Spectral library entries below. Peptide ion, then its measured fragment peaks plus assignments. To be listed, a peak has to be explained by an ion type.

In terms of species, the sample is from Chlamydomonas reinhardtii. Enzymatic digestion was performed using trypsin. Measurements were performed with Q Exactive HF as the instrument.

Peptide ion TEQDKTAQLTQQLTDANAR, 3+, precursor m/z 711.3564
101.071; 3% imm(Q)
158.092; 1% y1-NH3+
175.120; 7% y1+
197.129; 2% LT-H2O internal
203.103; 6% a2+
215.139; 2% LT internal
231.096; 3% b2+
246.156; 1% y2+
257.126; 2% QQ internal
301.151; 2% TAQ internal
431.236; 27% y4+
546.263; 19% y5+
559.275; 6% y10++
647.308; 100% y6+
703.332; 13% b6+
760.395; 87% y7+
871.426; 14% y8-NH3+
888.447; 81% y8+
902.420; 14% b8+
ID confidence: confident

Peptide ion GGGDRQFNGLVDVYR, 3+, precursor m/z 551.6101
120.081; 5% imm(F)
136.076; 5% imm(Y)
175.118; 13% y1+
338.183; 4% y2+
437.253; 37% y3+
571.254; 5% b6+
651.346; 100% y5+
690.334; 16% a7+
718.331; 7% b7+
741.389; 5% y12++
821.452; 33% y7+
832.370; 15% b8+
871.369; 16% b9-H2O+
889.390; 55% b9+
ID confidence: confident

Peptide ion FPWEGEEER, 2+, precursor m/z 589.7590
102.055; 2% imm(E)
120.081; 6% imm(F)
159.091; 2% imm(W)
175.119; 4% y1+
217.133; 3% a2+
245.127; 2% b2+
256.144; 4% PW-CO internal
284.140; 5% PW internal
304.161; 4% y2+
413.181; 2% PWE internal
433.201; 2% y3+
516.223; 9% y8++
619.267; 39% y5+
730.300; 9% y6-H2O+
748.309; 60% y6+
934.388; 100% y7+
ID confidence: confident

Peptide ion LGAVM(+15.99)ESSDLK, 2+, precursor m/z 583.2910
102.056; 2% imm(E)
129.102; 22% y1-H2O+
130.087; 8% y1-NH3+
147.113; 11% y1+
171.113; 19% b2+
242.150; 21% b3+
260.197; 21% y2+
462.257; 5% y4+
462.722; 6% y8++
549.289; 35% y5+
678.329; 49% y6+
761.367; 78% y7-CH4SO+
825.365; 100% y7+
ID confidence: confident

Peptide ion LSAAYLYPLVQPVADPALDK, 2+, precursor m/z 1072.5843
136.076; 2% imm(Y)
211.144; 1% PL internal
230.114; 1% SAA internal
235.107; 1% AY internal
249.160; 1% YL-CO internal
254.149; 1% b3-H2O+
261.125; 1% YP internal
272.160; 1% b3+
277.155; 2% YL internal
306.144; 3% AAY internal
310.214; 2% PLV internal
325.188; 2% b4-H2O+
343.199; 3% b4+
348.195; 3% AYL internal
375.223; 1% y3+
383.193; 5% PVAD internal
393.178; 3% SAAY internal
397.206; 3% DPAL internal
419.231; 2% AAYL internal
438.271; 8% PLVQ internal
478.265; 4% a5+
488.249; 8% b5-H2O+
506.261; 10% b5+
511.253; 3% AYLY internal
525.298; 1% y5-H2O+
543.314; 41% y5+
591.350; 2% a6+
601.334; 8% b6-H2O+
619.347; 4% b6+
634.397; 1% PLVQPV internal
658.336; 7% y6+
729.378; 7% y7+
754.416; 1% y14-H2O++
764.399; 2% b7-H2O+
925.501; 56% y9+
1152.620; 6% y11+
1362.762; 100% y13+
1525.826; 23% y14+
ID confidence: confident